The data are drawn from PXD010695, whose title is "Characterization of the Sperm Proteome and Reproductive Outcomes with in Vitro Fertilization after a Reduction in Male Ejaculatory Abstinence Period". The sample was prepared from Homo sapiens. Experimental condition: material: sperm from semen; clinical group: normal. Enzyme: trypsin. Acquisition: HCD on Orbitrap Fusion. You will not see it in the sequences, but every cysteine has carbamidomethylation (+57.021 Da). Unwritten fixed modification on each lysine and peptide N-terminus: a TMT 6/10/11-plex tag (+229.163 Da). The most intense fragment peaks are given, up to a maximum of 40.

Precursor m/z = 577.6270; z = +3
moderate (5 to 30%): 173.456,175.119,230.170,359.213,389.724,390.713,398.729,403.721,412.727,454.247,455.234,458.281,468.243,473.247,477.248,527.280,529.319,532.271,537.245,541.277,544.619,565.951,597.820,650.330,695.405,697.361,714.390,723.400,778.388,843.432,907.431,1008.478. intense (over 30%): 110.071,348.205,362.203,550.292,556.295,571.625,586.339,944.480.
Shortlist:
1) EVAGHTEQLQM(ox)SR: 0.99
PTMs: oxidation on M11; Molecular formula: C68[13C]4H120N21[15N]O25S; Theoretical neutral mass: 1729.8620 Da; Intensity explained: 80%; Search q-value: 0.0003; Protein match: Keratin, type I cytoskeletal 19 (KRT19, P08727); Species: Homo sapiens; Precursor neutral mass: 1729.859 Da; Stretches of unproven order: Q10-S12
Labelled peaks:
imm(H): 110.071
y1: 175.119
tag ion: 230.170
b1: 359.213
b5²⁺: 362.203
b6-H2O²⁺: 403.721
b6²⁺: 412.727
b2: 458.281
b7-H2O²⁺: 468.243
y4-CH4SO: 473.247
b7²⁺: 477.248
b3: 529.319
b8-H2O²⁺: 532.271
y4: 537.245
b8²⁺: 541.277
prec-CH4SO³⁺: 556.295
prec-H2O³⁺: 571.625
b4: 586.339
b9²⁺: 597.820
y5: 650.330
a5: 695.405
y6-CH4SO: 714.390
b5: 723.400
y6: 778.388
y7-CH4SO: 843.432
y7: 907.431
y8-CH4SO: 944.480
y8: 1008.478